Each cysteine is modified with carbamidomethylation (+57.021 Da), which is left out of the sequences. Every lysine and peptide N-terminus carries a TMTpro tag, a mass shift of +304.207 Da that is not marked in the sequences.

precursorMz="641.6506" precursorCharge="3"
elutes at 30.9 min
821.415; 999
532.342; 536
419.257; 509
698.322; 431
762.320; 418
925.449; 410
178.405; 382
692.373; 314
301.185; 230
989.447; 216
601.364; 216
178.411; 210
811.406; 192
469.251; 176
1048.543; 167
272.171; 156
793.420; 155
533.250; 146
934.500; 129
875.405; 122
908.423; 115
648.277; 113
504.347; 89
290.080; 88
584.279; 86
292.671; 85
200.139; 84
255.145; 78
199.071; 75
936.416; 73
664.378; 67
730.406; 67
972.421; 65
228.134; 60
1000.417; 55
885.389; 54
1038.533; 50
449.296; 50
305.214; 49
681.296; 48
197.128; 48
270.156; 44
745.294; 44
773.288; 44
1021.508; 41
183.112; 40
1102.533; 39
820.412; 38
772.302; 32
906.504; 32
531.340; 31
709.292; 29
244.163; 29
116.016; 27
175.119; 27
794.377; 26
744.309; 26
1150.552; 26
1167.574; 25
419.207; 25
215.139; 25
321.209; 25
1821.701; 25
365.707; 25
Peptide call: NLCEININDNM[Oxidation]PR, 0.99
Intensity explained: 73%
Bonds covered: 12 of 12
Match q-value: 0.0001
Measured neutral mass: 1921.930 Da
Order not fixed by the main ion series: none
Identified fragments:
175.12  y(1)
200.14  internal IN-CO
228.13  internal IN
255.15  y(2)-NH3
272.17  y(2)
290.08  internal CE
305.21  whole tag
419.21  y(3)
419.26  b(1)
469.25  y(4)-CH4SO
504.35  a(2)
532.34  b(2)
533.25  y(4)
584.28  y(5)-CH4SO
648.28  y(5)
664.38  a(3)
692.37  b(3)
698.32  y(6)-CH4SO
744.31  y(6)-H2O
745.29  y(6)-NH3
762.32  y(6)
793.42  a(4)
811.41  y(7)-CH4SO
821.42  b(4)
875.41  y(7)
906.50  a(5)
925.45  y(8)-CH4SO
934.50  b(5)
972.42  y(8)-NH3
989.45  y(8)
1038.53  y(9)-CH4SO
1048.54  b(6)
1102.53  y(9)
1167.57  y(10)-CH4SO

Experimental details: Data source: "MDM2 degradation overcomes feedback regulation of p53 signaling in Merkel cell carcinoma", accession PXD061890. The sample derives from Homo sapiens. Enzyme used for proteolysis: trypsin. Spectra from Orbitrap Fusion Lumos, fragmentation method HCD.